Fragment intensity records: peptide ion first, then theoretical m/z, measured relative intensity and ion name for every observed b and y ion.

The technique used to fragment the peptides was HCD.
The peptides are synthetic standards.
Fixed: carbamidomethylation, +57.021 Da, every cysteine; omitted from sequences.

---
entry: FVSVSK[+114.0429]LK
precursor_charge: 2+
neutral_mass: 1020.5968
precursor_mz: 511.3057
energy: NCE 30
Mz: [147.113, 247.144, 260.197, 334.176, 502.335, 589.367, 688.435, 775.467, 874.536]
intensity: [19, 26, 7, 6, 11, 32, 12, 100, 5]
ann: ["y1", "b2", "y2", "b3", "y3", "y4", "y5", "y6", "y7"]

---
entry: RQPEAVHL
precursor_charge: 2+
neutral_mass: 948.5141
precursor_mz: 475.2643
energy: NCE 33
Mz: [132.102, 256.135, 269.161, 285.167, 291.653, 368.229, 409.717, 439.266, 511.262, 582.299, 665.362, 681.368, 818.427]
intensity: [3, 1, 39, 3, 2, 2, 17, 1, 8, 30, 3, 100, 2]
ann: ["y1", "b4²⁺", "y2", "b2", "b5²⁺", "y3", "b7²⁺", "y4", "b4", "b5", "y6", "b6", "b7"]

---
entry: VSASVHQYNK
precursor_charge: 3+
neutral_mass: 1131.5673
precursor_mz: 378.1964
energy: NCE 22
Mz: [131.081, 147.113, 187.108, 261.156, 345.177, 394.706, 424.219, 438.222, 473.741, 517.257, 552.278, 689.337, 788.405, 875.437]
intensity: [3, 2, 6, 2, 4, 3, 2, 12, 33, 100, 3, 6, 1, 3]
ann: ["y2²⁺", "y1", "b2", "y2", "b4", "y6²⁺", "y3", "y7²⁺", "y8²⁺", "y9²⁺", "y4", "y5", "y6", "y7"]

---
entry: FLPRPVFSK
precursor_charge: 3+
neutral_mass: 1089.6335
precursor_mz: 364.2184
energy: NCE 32
Mz: [147.113, 234.145, 261.160, 367.221, 381.213, 415.748, 472.290, 480.282, 577.334, 710.435, 733.436, 830.488]
intensity: [50, 49, 9, 2, 19, 100, 6, 2, 16, 4, 4, 4]
ann: ["y1", "y2", "b2", "y6²⁺", "y3", "y7²⁺", "y8²⁺", "y4", "y5", "b6", "y6", "y7"]

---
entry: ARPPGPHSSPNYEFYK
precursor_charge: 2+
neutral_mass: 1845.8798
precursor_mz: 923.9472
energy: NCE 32
Mz: [147.113, 228.146, 310.176, 457.245, 549.776, 631.307, 695.829, 713.384, 769.363, 810.378, 850.894, 887.448, 1098.544, 1390.650, 1537.718, 1619.749]
intensity: [12, 20, 25, 27, 19, 20, 100, 10, 45, 16, 20, 12, 10, 27, 16, 12]
ann: ["y1", "b2", "y2", "y3", "b11²⁺", "b12²⁺", "b13²⁺", "b7", "b14²⁺", "y14²⁺", "b15²⁺", "b9", "b11", "b13", "b14", "y14"]

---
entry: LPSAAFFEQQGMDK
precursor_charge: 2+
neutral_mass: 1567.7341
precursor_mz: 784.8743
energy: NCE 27
Mz: [147.113, 211.144, 262.140, 298.176, 369.213, 440.250, 450.202, 578.260, 587.319, 706.319, 728.332, 835.361, 982.430, 1129.498, 1200.535, 1271.573, 1358.604]
intensity: [18, 16, 7, 9, 16, 20, 18, 7, 9, 16, 100, 23, 59, 66, 39, 16, 34]
ann: ["y1", "b2", "y2", "b3", "b4", "b5", "y4", "y5", "b6", "y6", "y13²⁺", "y7", "y8", "y9", "y10", "y11", "y12"]

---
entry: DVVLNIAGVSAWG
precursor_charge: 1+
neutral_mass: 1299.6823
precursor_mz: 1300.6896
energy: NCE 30
Mz: [215.103, 314.171, 427.255, 541.298, 654.382, 725.419, 782.441, 881.509]
intensity: [23, 100, 41, 66, 75, 15, 45, 30]
ann: ["b2", "b3", "b4", "b5", "b6", "b7", "b8", "b9"]

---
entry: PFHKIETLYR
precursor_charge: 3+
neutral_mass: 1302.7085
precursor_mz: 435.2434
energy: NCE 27
Mz: [175.119, 245.128, 255.645, 312.187, 338.182, 376.708, 382.187, 427.232, 451.266, 461.771, 510.282, 530.301, 552.314, 603.835, 623.366, 681.357, 794.441, 922.536]
intensity: [35, 11, 9, 18, 23, 10, 7, 6, 21, 15, 12, 100, 50, 61, 5, 52, 39, 34]
ann: ["y1", "b2", "b4²⁺", "b5²⁺", "y2", "b6²⁺", "b3", "b7²⁺", "y3", "y7²⁺", "b4", "y8²⁺", "y4", "y9²⁺", "b5", "y5", "y6", "y7"]

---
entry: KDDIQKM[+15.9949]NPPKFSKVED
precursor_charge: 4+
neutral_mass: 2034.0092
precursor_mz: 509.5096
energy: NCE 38
Mz: [134.045, 244.129, 263.087, 359.156, 362.156, 472.240, 475.253, 490.251, 495.240, 523.779, 543.766, 559.627, 577.283, 580.801, 592.292, 600.299, 636.312, 656.340, 718.366, 724.351, 728.394, 852.446, 949.499, 1046.552]
intensity: [100, 19, 12, 38, 8, 35, 12, 23, 23, 50, 8, 4, 35, 8, 8, 23, 12, 8, 12, 35, 12, 12, 15, 15]
ann: ["y1", "b2", "y2", "b3", "y3", "b4", "y8²⁺", "y4", "b8²⁺", "y9²⁺", "b9²⁺", "y14³⁺", "y5", "y10²⁺", "b10²⁺", "b5", "y16³⁺", "b11²⁺", "y12²⁺", "y6", "b6", "y7", "y8", "y9"]

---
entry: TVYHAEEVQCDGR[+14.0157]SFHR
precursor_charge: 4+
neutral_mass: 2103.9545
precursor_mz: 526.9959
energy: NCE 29
Mz: [175.119, 201.123, 387.212, 415.688, 444.725, 524.741, 572.283, 581.266, 588.770, 635.620, 638.304, 668.643, 701.325, 702.826, 767.347, 802.865, 830.368, 929.436]
intensity: [13, 21, 32, 5, 11, 73, 5, 32, 100, 91, 22, 15, 9, 15, 18, 62, 33, 11]
ann: ["y1", "b2", "y6²⁺", "b7²⁺", "y7²⁺", "y8²⁺", "b5", "y14³⁺", "y9²⁺", "y15³⁺", "y10²⁺", "y16³⁺", "b6", "y11²⁺", "y12²⁺", "y13²⁺", "b7", "b8"]